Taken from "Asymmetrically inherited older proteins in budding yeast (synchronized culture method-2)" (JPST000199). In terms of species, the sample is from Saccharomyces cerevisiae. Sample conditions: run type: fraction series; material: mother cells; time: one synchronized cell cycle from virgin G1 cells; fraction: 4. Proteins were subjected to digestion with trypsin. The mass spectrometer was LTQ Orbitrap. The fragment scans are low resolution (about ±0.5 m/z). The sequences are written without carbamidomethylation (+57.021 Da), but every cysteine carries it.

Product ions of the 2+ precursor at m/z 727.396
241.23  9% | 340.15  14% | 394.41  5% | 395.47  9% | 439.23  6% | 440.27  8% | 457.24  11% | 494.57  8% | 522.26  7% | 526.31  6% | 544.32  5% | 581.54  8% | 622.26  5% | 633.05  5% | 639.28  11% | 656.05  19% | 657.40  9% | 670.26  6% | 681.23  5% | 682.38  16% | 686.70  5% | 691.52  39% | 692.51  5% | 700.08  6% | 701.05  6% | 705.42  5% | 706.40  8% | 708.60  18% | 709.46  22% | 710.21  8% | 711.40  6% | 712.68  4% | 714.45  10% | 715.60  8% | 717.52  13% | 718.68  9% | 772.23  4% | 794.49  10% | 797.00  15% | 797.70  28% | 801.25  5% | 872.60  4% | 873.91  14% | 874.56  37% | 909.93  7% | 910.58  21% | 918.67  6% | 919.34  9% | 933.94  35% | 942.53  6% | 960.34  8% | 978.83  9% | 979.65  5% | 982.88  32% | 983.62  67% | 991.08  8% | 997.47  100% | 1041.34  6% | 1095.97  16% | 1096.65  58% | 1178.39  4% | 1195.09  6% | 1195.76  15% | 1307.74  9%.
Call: NGSVVSIDTSVLEK[Label:13C(6)] (confidence 99%)
Monoisotopic mass: 1452.7767 Da
Protein match: Malate dehydrogenase, peroxisomal (MDH3, P32419)
Location: 297-310
Measured neutral mass: 1452.777 Da
Residues the ladder does not order: N1-S3, L12-K14
Annotated peaks:
- 241.23: b3-H2O
- 340.15: b4-H2O
- 395.47: y3
- 439.23: b5-H2O
- 440.27: b5-NH3
- 457.24: b5
- 494.57: y4
- 526.31: b6-H2O
- 544.32: b6
- 581.54: y5
- 639.28: b7-H2O
- 657.40: b7
- 682.38: y6
- 772.23: b8
- 797.70: y7
- 910.58: y8
- 942.53: b10-H2O
- 960.34: b10
- 997.47: y9
- 1096.65: y10
- 1195.76: y11